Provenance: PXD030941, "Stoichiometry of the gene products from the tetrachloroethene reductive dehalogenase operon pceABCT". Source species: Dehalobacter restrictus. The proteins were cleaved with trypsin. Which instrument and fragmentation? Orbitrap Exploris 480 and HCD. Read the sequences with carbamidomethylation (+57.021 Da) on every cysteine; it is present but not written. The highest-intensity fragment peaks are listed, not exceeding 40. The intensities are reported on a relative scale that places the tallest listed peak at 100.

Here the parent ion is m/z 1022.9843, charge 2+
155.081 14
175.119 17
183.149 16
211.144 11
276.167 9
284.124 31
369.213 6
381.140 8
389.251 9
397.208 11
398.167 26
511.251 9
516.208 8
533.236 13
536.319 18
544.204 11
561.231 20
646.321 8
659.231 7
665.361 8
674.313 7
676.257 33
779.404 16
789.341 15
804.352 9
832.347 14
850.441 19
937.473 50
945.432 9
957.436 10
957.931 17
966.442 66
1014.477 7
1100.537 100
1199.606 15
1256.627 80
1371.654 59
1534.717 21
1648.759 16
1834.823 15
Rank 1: IPGENYN[Deamidated]GVYSANEFLTR (0.99)
Modifications: deamidation on N7
Mass error: +0.1 ppm
Backbone bonds with an ion: 16 of 17
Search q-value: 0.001
Organism: Dehalobacter restrictus
Observed mass: 2043.954 Da
Order taken from the database: G3-E4
Marked peaks: 175.119 [y1], 276.167 [y2], 389.251 [y3], 536.319 [y4], 665.361 [y5], 779.404 [y6], 850.441 [y7], 937.473 [y8], 1100.537 [y9], 1199.606 [y10], 1256.627 [y11], 1371.654 [y12], 1534.717 [y13], 1648.759 [y14], 1834.823 [y16], 966.442 [y17++], 211.144 [b2], 397.208 [b4], 511.251 [b5], 674.313 [b6], 789.341 [b7], 945.432 [b9], 957.436 [y17-H2O++], 957.931 [y17-NH3++], 183.149 [a2], 369.213 [a4], 646.321 [a6], 1014.477 [p-NH3++], 155.081 [PG internal], 284.124 [PGE internal], 398.167 [PGEN internal], 561.231 [PGENY internal], 676.257 [PGENYN[Deamidated] internal]